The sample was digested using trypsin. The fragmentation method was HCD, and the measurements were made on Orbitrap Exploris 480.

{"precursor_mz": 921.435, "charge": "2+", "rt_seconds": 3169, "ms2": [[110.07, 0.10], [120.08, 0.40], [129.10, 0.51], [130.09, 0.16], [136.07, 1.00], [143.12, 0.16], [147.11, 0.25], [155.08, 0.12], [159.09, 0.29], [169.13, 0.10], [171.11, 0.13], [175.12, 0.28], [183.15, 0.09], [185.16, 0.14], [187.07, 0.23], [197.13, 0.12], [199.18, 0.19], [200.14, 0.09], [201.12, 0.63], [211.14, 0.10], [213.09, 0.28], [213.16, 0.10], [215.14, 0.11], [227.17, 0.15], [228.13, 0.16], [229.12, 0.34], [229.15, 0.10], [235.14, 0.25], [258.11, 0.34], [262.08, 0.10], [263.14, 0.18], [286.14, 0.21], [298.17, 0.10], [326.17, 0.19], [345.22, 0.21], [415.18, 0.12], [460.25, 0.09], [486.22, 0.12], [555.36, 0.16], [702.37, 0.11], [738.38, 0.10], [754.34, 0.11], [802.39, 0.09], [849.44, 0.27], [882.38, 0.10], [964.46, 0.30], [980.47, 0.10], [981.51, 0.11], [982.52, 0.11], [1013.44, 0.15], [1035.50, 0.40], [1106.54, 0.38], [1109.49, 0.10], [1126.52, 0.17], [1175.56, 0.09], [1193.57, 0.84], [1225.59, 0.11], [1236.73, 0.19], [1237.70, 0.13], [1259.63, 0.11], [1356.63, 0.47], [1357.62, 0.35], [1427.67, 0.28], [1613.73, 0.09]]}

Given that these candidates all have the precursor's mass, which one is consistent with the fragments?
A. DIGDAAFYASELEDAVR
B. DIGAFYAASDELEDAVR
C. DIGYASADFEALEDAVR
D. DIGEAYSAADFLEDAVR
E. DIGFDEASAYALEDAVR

Answer: D
Looking at matched b and y ions, we get 7 for A, 8 for B, 7 for C, 16 for D and 7 for E.

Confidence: high
Fragment annotation: imm. F 120.08, imm. Y 136.07, internal IG-CO 143.12, internal IG 171.11, y1+ 175.12, internal GE 187.07, a2+ 201.12, b2+ 229.12, internal GEA 258.11, b3+ 286.14, y3+ 345.22, b4+ 415.18, y4+ 460.25, b5+ 486.22, y6+ 702.37, y7+ 849.44, y8+ 964.46, y9+ 1035.50, y10+ 1106.54, y11-H2O+ 1175.56, y11+ 1193.57, y12+ 1356.63, y13+ 1427.67, y15+ 1613.73